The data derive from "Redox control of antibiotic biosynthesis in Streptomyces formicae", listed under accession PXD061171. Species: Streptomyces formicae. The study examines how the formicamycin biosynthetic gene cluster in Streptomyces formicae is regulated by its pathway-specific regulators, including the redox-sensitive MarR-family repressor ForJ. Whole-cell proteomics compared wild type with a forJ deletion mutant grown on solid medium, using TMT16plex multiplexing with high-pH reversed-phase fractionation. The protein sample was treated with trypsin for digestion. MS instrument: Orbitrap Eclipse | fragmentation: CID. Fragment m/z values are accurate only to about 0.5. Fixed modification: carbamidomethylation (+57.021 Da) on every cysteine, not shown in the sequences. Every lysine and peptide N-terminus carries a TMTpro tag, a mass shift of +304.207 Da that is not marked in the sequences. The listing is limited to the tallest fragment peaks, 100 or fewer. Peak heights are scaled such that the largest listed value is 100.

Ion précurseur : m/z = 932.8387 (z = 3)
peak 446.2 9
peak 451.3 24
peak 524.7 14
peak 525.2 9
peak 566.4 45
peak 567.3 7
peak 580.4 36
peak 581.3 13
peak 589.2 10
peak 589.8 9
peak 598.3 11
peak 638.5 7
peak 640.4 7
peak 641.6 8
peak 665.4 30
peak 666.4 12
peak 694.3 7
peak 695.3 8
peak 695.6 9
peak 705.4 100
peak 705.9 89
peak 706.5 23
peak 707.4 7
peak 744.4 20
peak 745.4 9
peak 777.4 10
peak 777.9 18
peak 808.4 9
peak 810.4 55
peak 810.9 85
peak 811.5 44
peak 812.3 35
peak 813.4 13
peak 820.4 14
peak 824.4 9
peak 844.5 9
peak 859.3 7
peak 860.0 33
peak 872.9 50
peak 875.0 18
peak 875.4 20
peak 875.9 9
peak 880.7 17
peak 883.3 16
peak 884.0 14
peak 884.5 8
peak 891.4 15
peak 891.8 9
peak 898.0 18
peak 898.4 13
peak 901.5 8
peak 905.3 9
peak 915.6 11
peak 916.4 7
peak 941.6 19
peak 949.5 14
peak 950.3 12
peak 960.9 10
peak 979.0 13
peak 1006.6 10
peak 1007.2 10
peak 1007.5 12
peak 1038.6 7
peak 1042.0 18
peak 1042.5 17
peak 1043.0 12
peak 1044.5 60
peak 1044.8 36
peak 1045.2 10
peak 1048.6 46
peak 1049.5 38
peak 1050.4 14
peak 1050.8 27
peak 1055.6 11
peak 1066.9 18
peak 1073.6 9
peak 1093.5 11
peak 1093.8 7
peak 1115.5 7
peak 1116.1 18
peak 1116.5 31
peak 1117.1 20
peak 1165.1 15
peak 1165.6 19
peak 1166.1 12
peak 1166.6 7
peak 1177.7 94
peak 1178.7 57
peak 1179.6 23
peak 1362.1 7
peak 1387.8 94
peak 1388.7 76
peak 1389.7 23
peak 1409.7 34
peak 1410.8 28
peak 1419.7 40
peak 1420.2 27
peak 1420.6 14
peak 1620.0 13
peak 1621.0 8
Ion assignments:
451.3  y1 +K
566.4  y2 +D
665.4  y3 +V
941.6  y5 +EF
1409.7  y11
705.4  y11^2+
1620.0  y13 +PL
810.9  y13^2+
875.0  y14^2+ +E
820.4  b4
949.5  b5 +E
1048.6  b6 +V
1177.7  b7 +E
1387.8  b9 +PL
694.3  b9^2+
1116.5  b18^2+
567.3  y2 isotope
666.4  y3 isotope
1049.5  b6 isotope
1178.7  b7 isotope
1388.7  b9 isotope
1410.8  y11 isotope
1621.0  y13 isotope
Candidates, best first:
1) ICEIEVEPLPGGSGIEFVDK | 99%
Molecular formula: C113[13C]14H204N24[15N]4O39S; Error: +1.1 ppm; Explained intensity: 40%; Cleavages seen: 9 of 19; From protein: Translation elongation factor G-related protein (KY5_1312, A0A291Q3J0); Species: Streptomyces formicae